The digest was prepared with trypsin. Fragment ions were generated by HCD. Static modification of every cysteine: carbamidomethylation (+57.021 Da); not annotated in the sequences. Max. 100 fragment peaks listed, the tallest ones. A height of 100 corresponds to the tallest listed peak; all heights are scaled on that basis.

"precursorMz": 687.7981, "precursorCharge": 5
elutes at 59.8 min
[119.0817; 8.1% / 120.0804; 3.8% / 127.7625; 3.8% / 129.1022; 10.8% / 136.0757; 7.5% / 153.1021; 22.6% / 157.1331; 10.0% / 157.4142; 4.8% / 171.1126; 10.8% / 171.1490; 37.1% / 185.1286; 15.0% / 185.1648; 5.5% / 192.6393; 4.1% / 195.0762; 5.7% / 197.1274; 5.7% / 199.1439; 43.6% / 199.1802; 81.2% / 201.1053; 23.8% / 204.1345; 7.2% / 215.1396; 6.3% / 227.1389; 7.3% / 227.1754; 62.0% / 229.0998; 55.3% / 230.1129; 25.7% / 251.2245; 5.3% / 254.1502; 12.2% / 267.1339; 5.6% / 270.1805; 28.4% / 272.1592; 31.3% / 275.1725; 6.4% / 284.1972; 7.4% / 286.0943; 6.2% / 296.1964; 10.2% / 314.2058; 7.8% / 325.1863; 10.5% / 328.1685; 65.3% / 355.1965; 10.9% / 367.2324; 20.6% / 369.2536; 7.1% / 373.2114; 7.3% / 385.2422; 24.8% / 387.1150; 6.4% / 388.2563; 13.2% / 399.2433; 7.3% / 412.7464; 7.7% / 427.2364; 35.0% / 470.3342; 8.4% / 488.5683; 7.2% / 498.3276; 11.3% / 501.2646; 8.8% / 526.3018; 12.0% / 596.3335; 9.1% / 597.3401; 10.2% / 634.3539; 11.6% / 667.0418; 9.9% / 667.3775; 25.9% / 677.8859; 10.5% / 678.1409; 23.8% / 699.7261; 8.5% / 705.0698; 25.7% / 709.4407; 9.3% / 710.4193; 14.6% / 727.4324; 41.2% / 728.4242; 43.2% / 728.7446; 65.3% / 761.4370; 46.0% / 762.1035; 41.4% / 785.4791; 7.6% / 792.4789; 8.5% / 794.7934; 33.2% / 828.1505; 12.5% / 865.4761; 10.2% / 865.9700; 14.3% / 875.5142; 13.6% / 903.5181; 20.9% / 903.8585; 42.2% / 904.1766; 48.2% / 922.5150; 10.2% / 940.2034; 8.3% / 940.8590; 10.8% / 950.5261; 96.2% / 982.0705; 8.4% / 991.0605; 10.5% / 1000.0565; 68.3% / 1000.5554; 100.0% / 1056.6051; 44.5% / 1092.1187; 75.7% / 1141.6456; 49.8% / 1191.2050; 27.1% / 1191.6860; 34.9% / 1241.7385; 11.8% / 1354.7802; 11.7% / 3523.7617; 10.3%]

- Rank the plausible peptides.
  ILSAITQPMVVVAIVGLYRTGKSYLMNKLAGK
Estimated confidence: almost certain

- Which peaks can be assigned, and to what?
  129.1022 → y1-H2O
136.0757 → imm(Y)
157.1331 → internal-AI-CO
171.1126 → internal-VA
171.1490 → internal-VV-CO
185.1286 → internal-AI
197.1274 → internal-IT-H2O
199.1439 → internal-VV
199.1802 → a2
201.1053 → internal-PM-CO
204.1345 → y2
215.1396 → internal-IT
227.1754 → b2
229.0998 → internal-PM
230.1129 → internal-TQ
254.1502 → internal-LSA-H2O
270.1805 → internal-VVA
272.1592 → internal-LSA
275.1725 → y3
284.1972 → internal-VAI
296.1964 → b3-H2O
314.2058 → b3
328.1685 → internal-PMV
367.2324 → b4-H2O
373.2114 → internal-SAIT
385.2422 → b4
388.2563 → y4
427.2364 → internal-PMVV
470.3342 → a5
498.3276 → b5
597.3401 → internal-PMVVVA
667.0418 → y18(3+)
710.4193 → b7-NH3
727.4324 → b7
728.4242 → y20(3+)
761.4370 → y7
865.4761 → y15(2+)
865.9700 → y15(2+) M+1
903.5181 → y25(3+)
903.8585 → y25(3+) M+1
950.5261 → y17(2+)
991.0605 → y18-H2O(2+)
1000.0565 → y18(2+)
1000.5554 → y18(2+) M+1
1056.6051 → y19(2+)
1092.1187 → b21(2+)
1141.6456 → y21(2+)
1191.2050 → y22(2+)
1354.7802 → y25(2+)

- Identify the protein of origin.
  Guanylate-binding protein 1 (GBP1, P32455), residues 30 to 61.